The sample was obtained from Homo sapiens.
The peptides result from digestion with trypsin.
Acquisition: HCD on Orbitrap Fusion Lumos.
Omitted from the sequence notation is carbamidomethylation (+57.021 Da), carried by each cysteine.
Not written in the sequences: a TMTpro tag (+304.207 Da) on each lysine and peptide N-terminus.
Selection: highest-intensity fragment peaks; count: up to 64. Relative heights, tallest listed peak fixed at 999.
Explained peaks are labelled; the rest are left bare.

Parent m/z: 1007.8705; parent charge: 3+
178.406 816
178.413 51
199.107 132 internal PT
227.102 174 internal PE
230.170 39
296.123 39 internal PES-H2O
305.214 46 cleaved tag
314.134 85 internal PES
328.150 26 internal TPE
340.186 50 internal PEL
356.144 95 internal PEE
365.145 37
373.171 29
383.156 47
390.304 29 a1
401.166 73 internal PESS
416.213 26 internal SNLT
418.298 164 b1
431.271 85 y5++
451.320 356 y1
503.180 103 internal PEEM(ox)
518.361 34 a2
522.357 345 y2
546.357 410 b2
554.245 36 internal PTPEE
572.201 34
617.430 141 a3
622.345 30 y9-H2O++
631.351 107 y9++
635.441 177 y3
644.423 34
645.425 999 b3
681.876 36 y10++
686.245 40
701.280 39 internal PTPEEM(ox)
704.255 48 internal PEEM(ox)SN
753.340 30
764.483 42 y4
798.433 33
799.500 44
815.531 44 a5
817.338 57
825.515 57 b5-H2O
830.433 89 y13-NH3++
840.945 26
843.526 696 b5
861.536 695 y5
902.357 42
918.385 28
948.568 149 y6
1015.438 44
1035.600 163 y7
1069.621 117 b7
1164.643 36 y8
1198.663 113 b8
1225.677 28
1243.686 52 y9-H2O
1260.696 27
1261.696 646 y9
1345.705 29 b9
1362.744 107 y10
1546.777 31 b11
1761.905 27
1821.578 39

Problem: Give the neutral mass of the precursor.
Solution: Using (m/z − 1.00728) × 3, the mass is 3020.590 Da.

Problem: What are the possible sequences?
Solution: LQVPTPEEM(ox)SNLTPESSPELAK
Reliability: very high, 99%

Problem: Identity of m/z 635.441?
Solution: The signal at m/z 635.441 is annotated y3: the last 3 residues (LAK), charge 1+.

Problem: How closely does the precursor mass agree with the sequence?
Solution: Against the calculated m/z of 1007.8697, the error is +0.8 ppm.